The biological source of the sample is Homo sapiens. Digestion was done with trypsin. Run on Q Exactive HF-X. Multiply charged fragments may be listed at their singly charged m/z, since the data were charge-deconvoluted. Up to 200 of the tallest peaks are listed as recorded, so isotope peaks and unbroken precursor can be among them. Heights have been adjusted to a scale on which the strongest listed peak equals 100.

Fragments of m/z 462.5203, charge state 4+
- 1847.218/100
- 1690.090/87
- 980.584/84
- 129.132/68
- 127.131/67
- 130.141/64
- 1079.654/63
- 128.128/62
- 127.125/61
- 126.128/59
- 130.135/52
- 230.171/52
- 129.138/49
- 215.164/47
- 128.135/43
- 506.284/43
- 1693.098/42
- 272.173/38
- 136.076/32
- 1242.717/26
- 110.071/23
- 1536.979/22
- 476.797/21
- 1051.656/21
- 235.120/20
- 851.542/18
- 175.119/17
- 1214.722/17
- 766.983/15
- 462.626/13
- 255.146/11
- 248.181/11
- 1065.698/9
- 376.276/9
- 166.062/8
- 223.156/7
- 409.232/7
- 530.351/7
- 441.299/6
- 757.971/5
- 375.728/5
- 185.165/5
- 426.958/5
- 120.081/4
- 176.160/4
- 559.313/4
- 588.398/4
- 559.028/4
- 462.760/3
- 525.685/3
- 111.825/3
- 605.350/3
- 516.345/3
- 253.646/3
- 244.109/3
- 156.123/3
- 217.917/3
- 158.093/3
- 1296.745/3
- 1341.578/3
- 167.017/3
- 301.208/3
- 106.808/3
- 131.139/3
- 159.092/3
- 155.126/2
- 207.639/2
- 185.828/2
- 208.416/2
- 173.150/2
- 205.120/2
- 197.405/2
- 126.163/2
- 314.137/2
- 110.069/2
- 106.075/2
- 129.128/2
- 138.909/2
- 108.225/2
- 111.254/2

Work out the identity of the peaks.
y1	175.119
y2	272.173
y3	409.232
y3(2+)	205.120
y4	506.284
y4(2+)	253.646
y5	605.350
b3	851.542
b4	980.584
b5	1079.654
b6	1242.717
y1-NH3	158.093
y2-NH3	255.146
a5	1051.656
a6	1214.722
imm. H	110.071
imm. Y	136.076
intact tag	230.171
reporter ion	126.128
reporter ion	127.125
reporter ion	127.131
reporter ion	128.128
reporter ion	128.135
reporter ion	129.128
reporter ion	129.132
reporter ion	129.138
reporter ion	130.135
reporter ion	130.141
reporter ion	131.139

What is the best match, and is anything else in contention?
[TMT6plex]-YTK[TMT6plex]EVYVPHPR (very high)

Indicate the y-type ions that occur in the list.
y1, y2, y3, y4 and y5.

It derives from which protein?
Large ribosomal subunit protein bL27m (MRPL27, Q9P0M9), residues 99 to 109.

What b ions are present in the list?
b3, b4, b5 and b6.

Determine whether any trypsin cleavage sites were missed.
Yes; the enzyme missed 1, after K3.